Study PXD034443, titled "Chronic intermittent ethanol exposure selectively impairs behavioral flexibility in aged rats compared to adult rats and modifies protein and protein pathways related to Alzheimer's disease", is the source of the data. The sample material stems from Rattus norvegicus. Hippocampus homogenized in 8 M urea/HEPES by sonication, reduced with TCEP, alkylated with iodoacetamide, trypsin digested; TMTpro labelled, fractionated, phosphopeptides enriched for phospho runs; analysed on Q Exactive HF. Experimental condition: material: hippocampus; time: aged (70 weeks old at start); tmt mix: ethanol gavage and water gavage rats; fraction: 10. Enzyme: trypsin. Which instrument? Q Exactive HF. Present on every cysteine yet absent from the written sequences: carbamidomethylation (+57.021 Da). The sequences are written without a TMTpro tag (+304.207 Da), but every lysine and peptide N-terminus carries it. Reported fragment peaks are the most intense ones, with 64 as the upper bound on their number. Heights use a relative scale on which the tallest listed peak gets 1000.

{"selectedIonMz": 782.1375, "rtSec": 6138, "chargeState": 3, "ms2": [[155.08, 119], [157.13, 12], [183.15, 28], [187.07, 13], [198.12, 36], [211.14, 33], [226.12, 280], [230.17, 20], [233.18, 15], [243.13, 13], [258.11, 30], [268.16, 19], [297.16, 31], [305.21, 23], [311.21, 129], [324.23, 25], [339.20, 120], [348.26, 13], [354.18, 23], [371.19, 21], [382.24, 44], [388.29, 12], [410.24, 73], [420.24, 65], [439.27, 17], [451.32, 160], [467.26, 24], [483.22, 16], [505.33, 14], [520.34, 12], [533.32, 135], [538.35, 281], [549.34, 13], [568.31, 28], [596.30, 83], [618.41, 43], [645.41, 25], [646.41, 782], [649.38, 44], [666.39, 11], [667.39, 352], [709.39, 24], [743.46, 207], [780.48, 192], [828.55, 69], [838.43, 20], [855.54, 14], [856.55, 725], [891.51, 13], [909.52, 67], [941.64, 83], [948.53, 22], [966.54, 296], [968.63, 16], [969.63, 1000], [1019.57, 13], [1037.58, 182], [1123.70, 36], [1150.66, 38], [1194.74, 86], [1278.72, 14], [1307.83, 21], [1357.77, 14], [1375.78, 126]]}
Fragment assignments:
m/z 451.32: y1
m/z 538.35: y2
m/z 667.39: y3
m/z 780.48: y4
m/z 909.52: y5
m/z 966.54: y6
m/z 1037.58: y7
m/z 1150.66: y8
m/z 1278.72: y10
m/z 1375.78: y11
m/z 420.24: b1
m/z 533.32: b2
m/z 646.41: b3
m/z 743.46: b4
m/z 856.55: b5
m/z 969.63: b6
m/z 1123.70: b8
m/z 1194.74: b9
m/z 1307.83: b10
m/z 520.34: y2-18
m/z 649.38: y3-18
m/z 891.51: y5-18
m/z 948.53: y6-18
m/z 1019.57: y7-18
m/z 1357.77: y11-18
m/z 505.33: a2
m/z 618.41: a3
m/z 828.55: a5
m/z 941.64: a6
m/z 155.08: internal PG
m/z 183.15: internal LP-28
m/z 187.07: internal GE
m/z 211.14: internal LP
m/z 226.12: internal PGA
m/z 243.13: internal EI
m/z 258.11: internal AGE
m/z 324.23: internal LLP
m/z 339.20: internal LPGA
m/z 371.19: internal IAGE
m/z 410.24: internal PGAIA
m/z 467.26: internal PGAIAG
m/z 549.34: internal PLLPGA
m/z 305.21: tag ion
Peptide: DLLPLLPGAIAGEIESK [firm, 99%]
Mods: only the fixed ones
Theoretical neutral mass: 2343.3910 Da
Bonds covered: 16 of 16
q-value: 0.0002
Taxon: Rattus norvegicus
Neutral mass: 2343.391 Da
Residues whose order the peaks leave open: none